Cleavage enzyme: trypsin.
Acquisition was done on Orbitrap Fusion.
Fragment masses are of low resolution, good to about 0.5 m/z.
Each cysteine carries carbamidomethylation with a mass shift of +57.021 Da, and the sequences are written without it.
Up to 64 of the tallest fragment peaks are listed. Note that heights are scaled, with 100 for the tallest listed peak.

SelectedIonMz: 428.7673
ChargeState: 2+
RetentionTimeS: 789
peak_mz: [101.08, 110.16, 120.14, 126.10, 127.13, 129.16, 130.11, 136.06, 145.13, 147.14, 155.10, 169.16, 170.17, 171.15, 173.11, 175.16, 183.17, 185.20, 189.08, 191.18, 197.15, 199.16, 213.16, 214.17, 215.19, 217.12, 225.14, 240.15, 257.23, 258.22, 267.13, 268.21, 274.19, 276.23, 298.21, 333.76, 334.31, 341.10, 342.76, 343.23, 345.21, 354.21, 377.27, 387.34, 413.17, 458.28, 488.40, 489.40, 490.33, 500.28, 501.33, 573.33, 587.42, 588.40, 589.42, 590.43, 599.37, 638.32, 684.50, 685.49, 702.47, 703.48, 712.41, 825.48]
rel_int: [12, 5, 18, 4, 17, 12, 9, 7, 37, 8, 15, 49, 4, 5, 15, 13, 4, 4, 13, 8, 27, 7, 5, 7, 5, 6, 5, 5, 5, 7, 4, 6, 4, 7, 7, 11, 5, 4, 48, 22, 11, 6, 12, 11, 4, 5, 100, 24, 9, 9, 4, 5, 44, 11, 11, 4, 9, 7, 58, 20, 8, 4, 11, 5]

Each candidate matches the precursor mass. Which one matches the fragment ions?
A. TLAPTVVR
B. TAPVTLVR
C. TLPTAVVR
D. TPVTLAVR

Which one? B, TAPVTLVR.

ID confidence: almost certain
Identified fragments:
- a2, 145.13
- b2-H2O, 155.10
- b2, 173.11
- y1, 175.16
- y2-NH3, 257.23
- y2, 274.19
- y6 2+, 342.76
- y3, 387.34
- y4, 488.40
- y4 13C, 489.40
- y5, 587.42
- y5 13C, 588.40
- y6, 684.50
- y6 13C, 685.49